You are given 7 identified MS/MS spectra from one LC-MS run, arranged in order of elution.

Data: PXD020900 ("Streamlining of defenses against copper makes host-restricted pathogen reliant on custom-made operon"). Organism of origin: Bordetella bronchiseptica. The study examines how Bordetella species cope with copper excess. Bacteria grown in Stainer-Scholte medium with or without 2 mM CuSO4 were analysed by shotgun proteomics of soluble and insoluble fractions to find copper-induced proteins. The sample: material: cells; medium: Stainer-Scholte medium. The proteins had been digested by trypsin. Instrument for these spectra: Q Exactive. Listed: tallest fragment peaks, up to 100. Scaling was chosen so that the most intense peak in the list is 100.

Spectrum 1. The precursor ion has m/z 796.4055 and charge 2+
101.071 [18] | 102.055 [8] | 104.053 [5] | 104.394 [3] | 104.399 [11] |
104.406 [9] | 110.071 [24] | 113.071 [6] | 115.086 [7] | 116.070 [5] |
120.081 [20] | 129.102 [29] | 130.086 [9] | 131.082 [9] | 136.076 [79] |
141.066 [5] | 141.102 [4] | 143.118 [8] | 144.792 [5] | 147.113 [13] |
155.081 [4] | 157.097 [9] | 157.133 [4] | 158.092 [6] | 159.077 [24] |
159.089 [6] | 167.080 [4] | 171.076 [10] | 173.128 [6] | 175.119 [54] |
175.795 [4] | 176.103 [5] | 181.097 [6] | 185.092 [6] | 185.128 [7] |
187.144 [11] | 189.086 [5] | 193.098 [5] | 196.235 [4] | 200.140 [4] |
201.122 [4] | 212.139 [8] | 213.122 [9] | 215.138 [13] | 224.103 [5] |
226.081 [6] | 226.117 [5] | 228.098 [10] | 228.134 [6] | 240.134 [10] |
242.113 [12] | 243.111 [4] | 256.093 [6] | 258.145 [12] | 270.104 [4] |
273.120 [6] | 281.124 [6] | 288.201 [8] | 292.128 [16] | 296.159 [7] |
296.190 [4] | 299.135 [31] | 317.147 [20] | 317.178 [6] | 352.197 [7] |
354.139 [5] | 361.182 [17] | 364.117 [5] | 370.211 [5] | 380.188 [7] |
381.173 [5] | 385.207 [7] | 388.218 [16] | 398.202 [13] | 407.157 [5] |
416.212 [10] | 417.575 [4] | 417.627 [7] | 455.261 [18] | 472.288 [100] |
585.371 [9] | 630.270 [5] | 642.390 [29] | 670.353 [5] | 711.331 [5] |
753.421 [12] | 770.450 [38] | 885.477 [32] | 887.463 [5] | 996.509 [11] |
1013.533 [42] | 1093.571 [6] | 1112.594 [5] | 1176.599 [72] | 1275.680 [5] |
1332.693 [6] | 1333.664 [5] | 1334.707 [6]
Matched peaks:
175.119	y(1) +R
288.201	y(2) +L
472.288	y(4) +PS
585.371	y(5) +L
642.390	y(6) +G
770.450	y(7) +Q
885.477	y(8) +D
1013.533	y(9) +Q
1176.599	y(10) +Y
1275.680	y(11) +V
1332.693	y(12) +G
159.077	b(2) +AS
317.147	b(4) +TG
416.212	b(5) +V
158.092	y(1)-NH3
455.261	y(4)-NH3
753.421	y(7)-NH3
996.509	y(9)-NH3
141.066	b(2)-H2O
242.113	b(3)-H2O
299.135	b(4)-H2O
398.202	b(5)-H2O
131.082	a(2)
388.218	a(5)
129.102	int. GV-CO
157.097	int. GV
167.080	int. PS-H2O
171.076	int. ST-H2O
173.128	int. SL-CO
185.092	int. PS
189.086	int. ST
201.122	int. SL
240.134	int. TGV-H2O
258.145	int. TGV
292.128	int. YQ
407.157	int. YQD
101.071	imm. Q
136.076	imm. Y
Sequences that fit:
1) ASTGVYQDQGLPSLR 99%
Modifications: none; Chemical formula: C68H110N20O24; Matched intensity: 66%; Measured neutral mass: 1590.796 Da; Residues the ladder does not order: A1-S2, P12-S13

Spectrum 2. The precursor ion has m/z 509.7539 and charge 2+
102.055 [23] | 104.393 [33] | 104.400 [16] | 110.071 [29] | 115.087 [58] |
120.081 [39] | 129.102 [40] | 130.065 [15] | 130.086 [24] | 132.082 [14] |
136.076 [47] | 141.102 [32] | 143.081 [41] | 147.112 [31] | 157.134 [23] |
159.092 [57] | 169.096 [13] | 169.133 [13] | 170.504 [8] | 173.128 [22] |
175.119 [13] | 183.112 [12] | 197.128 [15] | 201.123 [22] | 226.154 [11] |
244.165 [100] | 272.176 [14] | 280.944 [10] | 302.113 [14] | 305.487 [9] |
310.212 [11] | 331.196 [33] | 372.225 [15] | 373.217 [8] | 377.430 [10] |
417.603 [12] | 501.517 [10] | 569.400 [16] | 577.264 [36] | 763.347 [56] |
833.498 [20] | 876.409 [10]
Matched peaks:
147.112	y(1) +K
244.165	y(2) +P
331.196	y(3) +S
577.264	y(5) +DM
763.347	y(6) +W
143.081	b(2) +AA
129.102	y(1)-H2O
130.086	y(1)-NH3
226.154	y(2)-H2O
115.087	a(2)
302.113	int. WD
159.092	imm. W
Sequences that fit:
1) AALWDMSPK 99%
Modifications: none; Chemical formula: C46H71N11O13S; Matched intensity: 48%; Measured neutral mass: 1017.493 Da; Residues the ladder does not order: D5-M6

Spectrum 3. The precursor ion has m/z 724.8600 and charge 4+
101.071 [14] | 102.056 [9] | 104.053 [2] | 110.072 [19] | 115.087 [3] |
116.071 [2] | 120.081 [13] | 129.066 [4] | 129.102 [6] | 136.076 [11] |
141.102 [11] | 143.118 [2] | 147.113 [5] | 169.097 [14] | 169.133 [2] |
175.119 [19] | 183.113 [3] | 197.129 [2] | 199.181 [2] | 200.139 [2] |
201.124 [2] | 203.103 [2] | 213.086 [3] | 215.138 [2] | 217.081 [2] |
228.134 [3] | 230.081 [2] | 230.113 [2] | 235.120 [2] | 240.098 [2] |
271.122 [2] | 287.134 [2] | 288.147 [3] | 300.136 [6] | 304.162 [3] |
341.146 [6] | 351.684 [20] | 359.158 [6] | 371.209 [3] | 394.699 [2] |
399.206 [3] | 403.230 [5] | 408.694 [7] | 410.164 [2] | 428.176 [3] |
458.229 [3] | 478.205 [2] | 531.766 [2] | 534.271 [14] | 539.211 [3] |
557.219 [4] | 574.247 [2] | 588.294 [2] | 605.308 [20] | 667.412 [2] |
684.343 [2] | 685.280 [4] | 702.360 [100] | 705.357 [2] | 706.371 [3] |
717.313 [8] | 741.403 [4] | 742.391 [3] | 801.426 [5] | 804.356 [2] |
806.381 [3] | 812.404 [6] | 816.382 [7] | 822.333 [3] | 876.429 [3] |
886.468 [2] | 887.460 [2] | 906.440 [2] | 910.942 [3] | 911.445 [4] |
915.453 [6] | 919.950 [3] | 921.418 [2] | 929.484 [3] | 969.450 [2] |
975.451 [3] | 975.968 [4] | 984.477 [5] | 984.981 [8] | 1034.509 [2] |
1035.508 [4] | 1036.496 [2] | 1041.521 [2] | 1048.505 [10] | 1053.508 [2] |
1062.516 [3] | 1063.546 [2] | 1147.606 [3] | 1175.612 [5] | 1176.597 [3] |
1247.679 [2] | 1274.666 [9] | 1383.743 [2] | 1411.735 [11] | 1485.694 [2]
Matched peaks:
175.119	y(1) +R
304.162	y(2) +E
403.230	y(3) +V
534.271	y(4) +M
605.308	y(5) +A
702.360	y(6) +P
351.684	y(6) 2+
801.426	y(7) +V
929.484	y(8) +Q
1485.694	y(13)
288.147	b(2) +MR
717.313	b(5) +HYE
359.158	b(5) 2+
816.382	b(6) +V
408.694	b(6) 2+
915.453	b(7) +V
458.229	b(7) 2+
1062.516	b(8) +F
531.766	b(8) 2+
1175.612	b(9) +I
1274.666	b(10) +V
1411.735	b(11) +H
706.371	b(11) 2+
812.404	b(13) 2+ +PD
876.429	b(14) 2+ +Q
919.950	b(15) 2+ +S
984.477	b(16) 2+ +E
1048.505	b(17) 2+ +Q
287.134	y(2)-NH3
684.343	y(6)-H2O
1041.521	y(9)-NH3
271.122	b(2)-NH3
910.942	b(15)-H2O 2+
911.445	b(15)-NH3 2+
975.968	b(16)-NH3 2+
887.460	a(7)
1147.606	a(9)
1383.743	a(11)
141.102	int. PA-CO
169.097	int. PA
169.133	int. VP-CO
197.129	int. VP
200.139	int. QV-CO
213.086	int. PD
217.081	int. SE
228.134	int. QV
235.120	int. HP
300.136	int. PAM
341.146	int. PDQ
399.206	int. VPAM
428.176	int. PDQS
478.205	int. HPDQ
557.219	int. PDQSE
685.280	int. PDQSEQ
101.071	imm. Q
102.056	imm. E
104.053	imm. M
110.072	imm. H
120.081	imm. F
136.076	imm. Y
984.981	b(16) 2+ iso1
Sequences that fit:
1) MRHYEVVFIVHPDQSEQVPAMVER 99%
Modifications: none; Chemical formula: C128H198N36O37S2; Matched intensity: 83%; Measured neutral mass: 2895.411 Da; Residues the ladder does not order: M1-R2, H3-E5, P12-D13

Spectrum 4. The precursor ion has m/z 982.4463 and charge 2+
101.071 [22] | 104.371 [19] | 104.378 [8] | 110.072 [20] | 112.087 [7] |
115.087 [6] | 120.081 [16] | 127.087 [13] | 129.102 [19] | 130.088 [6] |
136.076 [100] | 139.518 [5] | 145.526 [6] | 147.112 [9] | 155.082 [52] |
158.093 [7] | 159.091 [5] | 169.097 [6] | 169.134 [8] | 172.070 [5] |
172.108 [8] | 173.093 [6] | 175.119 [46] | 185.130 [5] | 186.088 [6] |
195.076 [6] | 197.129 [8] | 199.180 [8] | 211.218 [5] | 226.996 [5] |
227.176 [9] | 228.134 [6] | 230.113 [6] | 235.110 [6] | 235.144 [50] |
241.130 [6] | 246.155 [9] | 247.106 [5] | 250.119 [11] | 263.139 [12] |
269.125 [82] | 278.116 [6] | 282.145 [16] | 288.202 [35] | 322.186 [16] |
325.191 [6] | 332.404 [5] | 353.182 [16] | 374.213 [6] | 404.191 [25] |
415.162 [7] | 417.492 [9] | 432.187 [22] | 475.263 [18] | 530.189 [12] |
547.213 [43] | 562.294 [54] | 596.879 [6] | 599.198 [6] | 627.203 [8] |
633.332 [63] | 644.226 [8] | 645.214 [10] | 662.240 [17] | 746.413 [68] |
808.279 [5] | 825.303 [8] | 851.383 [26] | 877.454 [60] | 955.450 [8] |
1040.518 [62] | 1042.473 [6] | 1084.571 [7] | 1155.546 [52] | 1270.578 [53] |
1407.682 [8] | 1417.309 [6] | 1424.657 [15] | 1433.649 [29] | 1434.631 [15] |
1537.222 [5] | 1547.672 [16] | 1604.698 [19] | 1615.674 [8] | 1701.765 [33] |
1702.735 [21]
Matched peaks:
175.119	y(1) +R
246.155	y(2) +A
374.213	y(3) +Q
475.263	y(4) +T
562.294	y(5) +S
633.332	y(6) +A
746.413	y(7) +L
877.454	y(8) +M
1040.518	y(9) +Y
1155.546	y(10) +D
1270.578	y(11) +D
1433.649	y(12) +Y
1547.672	y(13) +N
1604.698	y(14) +G
1701.765	y(15) +P
851.383	y(15) 2+
263.139	b(2) +VY
158.093	y(1)-NH3
235.144	a(2)
127.087	int. PG-CO
155.082	int. PG
172.070	int. GN
185.130	int. LA
230.113	int. TQ
250.119	int. NY-CO
269.125	int. PGN
278.116	int. NY
432.187	int. YPGN
547.213	int. PGNYD
662.240	int. PGNYDD
101.071	imm. Q
112.087	imm. R-NH3
136.076	imm. Y
Sequences that fit:
1) VYPGNYDDYMLASTQAR 99%
Modifications: none; Chemical formula: C86H126N22O29S; Matched intensity: 68%; Measured neutral mass: 1962.878 Da; Residues the ladder does not order: V1-Y2

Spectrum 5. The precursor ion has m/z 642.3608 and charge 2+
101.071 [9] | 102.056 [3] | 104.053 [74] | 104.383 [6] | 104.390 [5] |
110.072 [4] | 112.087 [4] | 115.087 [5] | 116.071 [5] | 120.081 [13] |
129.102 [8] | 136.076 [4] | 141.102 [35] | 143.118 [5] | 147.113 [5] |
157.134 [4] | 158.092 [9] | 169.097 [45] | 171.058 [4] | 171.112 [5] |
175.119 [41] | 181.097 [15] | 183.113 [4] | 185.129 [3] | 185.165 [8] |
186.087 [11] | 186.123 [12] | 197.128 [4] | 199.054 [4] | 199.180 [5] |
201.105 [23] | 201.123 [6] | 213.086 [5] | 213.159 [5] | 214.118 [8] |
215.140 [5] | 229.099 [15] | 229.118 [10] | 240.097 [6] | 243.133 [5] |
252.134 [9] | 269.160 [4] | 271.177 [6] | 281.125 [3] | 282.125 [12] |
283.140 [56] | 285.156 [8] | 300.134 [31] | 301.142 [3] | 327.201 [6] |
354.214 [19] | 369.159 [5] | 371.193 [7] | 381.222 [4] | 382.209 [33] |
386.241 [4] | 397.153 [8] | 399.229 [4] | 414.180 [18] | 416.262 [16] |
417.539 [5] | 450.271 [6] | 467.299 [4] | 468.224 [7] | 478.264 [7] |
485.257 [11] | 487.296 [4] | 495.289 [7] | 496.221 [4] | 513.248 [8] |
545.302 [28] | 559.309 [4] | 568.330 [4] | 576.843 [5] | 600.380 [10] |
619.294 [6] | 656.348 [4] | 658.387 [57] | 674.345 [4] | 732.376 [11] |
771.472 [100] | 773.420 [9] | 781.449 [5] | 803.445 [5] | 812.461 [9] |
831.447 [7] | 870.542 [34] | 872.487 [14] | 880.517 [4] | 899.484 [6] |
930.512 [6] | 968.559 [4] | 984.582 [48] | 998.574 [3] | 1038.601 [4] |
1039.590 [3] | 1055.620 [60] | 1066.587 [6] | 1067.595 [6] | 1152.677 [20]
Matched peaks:
175.119	y(1) +R
416.262	y(3) +QL
545.302	y(4) +E
658.387	y(5) +L
771.472	y(6) +L
386.241	y(6) 2+
870.542	y(7) +V
984.582	y(8) +N
1055.620	y(9) +A
1152.677	y(10) +P
576.843	y(10) 2+
229.099	b(2) +MP
300.134	b(3) +A
414.180	b(4) +N
513.248	b(5) +V
158.092	y(1)-NH3
271.177	y(2)-NH3
399.229	y(3)-NH3
1038.601	y(9)-NH3
568.330	y(10)-NH3 2+
282.125	b(3)-H2O
397.153	b(4)-NH3
496.221	b(5)-NH3
201.105	a(2)
485.257	a(5)
141.102	int. PA-CO
169.097	int. PA
185.165	int. VL-CO
186.087	int. AN
186.123	int. NV-CO
213.159	int. VL
214.118	int. NV
215.140	int. LE-CO
243.133	int. LE
283.140	int. PAN
285.156	int. ANV
327.201	int. NVL
371.193	int. LEQ
382.209	int. PANV
495.289	int. PANVL
101.071	imm. Q
102.056	imm. E
104.053	imm. M
112.087	imm. R-NH3
Sequences that fit:
1) MPANVLLEQLR 99%
Modifications: none; Chemical formula: C56H98N16O16S; Matched intensity: 73%; Measured neutral mass: 1282.707 Da; Residues the ladder does not order: Q9-L10

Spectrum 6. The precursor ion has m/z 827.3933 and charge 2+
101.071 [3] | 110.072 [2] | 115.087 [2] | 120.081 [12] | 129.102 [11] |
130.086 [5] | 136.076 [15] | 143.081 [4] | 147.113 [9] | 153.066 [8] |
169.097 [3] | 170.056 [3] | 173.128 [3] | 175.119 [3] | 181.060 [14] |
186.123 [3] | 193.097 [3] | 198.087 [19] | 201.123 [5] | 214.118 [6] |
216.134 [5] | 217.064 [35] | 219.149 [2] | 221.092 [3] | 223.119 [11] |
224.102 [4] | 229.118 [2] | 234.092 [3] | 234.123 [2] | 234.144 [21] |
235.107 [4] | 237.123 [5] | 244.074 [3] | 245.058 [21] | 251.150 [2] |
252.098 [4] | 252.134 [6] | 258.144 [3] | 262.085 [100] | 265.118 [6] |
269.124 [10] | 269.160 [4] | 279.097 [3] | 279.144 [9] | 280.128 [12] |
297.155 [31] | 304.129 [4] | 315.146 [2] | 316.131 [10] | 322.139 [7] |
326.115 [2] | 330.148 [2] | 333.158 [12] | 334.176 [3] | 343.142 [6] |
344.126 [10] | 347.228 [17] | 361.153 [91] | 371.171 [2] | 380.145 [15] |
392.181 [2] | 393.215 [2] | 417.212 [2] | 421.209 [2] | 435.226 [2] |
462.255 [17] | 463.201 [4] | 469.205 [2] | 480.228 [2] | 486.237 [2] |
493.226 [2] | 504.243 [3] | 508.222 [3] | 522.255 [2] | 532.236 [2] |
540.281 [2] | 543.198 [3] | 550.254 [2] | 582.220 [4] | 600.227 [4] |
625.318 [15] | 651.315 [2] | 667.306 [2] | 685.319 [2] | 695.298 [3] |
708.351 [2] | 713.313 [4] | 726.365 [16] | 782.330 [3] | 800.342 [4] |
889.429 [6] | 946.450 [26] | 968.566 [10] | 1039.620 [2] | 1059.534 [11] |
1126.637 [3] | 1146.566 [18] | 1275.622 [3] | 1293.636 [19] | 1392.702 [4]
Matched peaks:
147.113	y(1) +K
234.144	y(2) +S
347.228	y(3) +L
462.255	y(4) +D
625.318	y(5) +Y
726.365	y(6) +T
889.429	y(7) +Y
946.450	y(8) +G
1059.534	y(9) +L
1146.566	y(10) +S
1293.636	y(11) +F
1392.702	y(12) +V
262.085	b(2) +M(ox)N
361.153	b(3) +V
508.222	b(4) +F
129.102	y(1)-H2O
130.086	y(1)-NH3
216.134	y(2)-H2O
1275.622	y(11)-H2O
198.087	b(2)-CH4SO
244.074	b(2)-H2O
245.058	b(2)-NH3
297.155	b(3)-CH4SO
343.142	b(3)-H2O
344.126	b(3)-NH3
234.092	a(2)
333.158	a(3)
480.228	a(4)
173.128	int. SL-CO
186.123	int. NV-CO
193.097	int. GY-CO
201.123	int. SL
214.118	int. NV
221.092	int. GY
229.118	int. DL
235.107	int. FS
237.123	int. YT-CO
258.144	int. SLG
265.118	int. YT
279.097	int. YD
304.129	int. GYT-H2O
322.139	int. GYT
334.176	int. VFS
380.145	int. TYD
392.181	int. YDL
421.209	int. SLGY
435.226	int. LGYT
493.226	int. TYDL
120.081	imm. F
136.076	imm. Y
Sequences that fit:
1) M(ox)NVFSLGYTYDLSK 99%
Modifications: oxidation on M1; Chemical formula: C75H112N16O24S; Matched intensity: 73%; Measured neutral mass: 1652.772 Da; Residues the ladder does not order: M1-N2

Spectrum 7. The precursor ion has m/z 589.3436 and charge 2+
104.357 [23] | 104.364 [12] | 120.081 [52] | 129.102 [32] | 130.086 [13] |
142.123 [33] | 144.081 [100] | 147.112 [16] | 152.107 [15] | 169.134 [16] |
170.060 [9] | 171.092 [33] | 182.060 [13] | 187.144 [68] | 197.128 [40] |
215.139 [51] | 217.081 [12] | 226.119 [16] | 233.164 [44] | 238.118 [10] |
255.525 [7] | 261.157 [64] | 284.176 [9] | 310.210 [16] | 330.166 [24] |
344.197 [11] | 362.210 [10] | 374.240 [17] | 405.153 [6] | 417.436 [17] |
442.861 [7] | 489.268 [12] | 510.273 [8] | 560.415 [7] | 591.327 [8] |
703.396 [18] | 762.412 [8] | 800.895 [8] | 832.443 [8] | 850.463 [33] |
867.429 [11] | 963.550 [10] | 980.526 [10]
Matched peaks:
147.112	y(1) +K
261.157	y(2) +N
374.240	y(3) +L
489.268	y(4) +D
703.396	y(6) +LT
850.463	y(7) +F
963.550	y(8) +L
215.139	b(2) +LT
129.102	y(1)-H2O
130.086	y(1)-NH3
832.443	y(7)-H2O
197.128	b(2)-H2O
310.210	b(3)-H2O
187.144	a(2)
217.081	int. TD
330.166	int. LTD
344.197	int. TLF-H2O
362.210	int. TLF
120.081	imm. F
Sequences that fit:
1) LTLFLTDLNK 99%
Modifications: none; Chemical formula: C55H92N12O16; Matched intensity: 54%; Measured neutral mass: 1176.673 Da; Residues the ladder does not order: L1-T2, L5-T6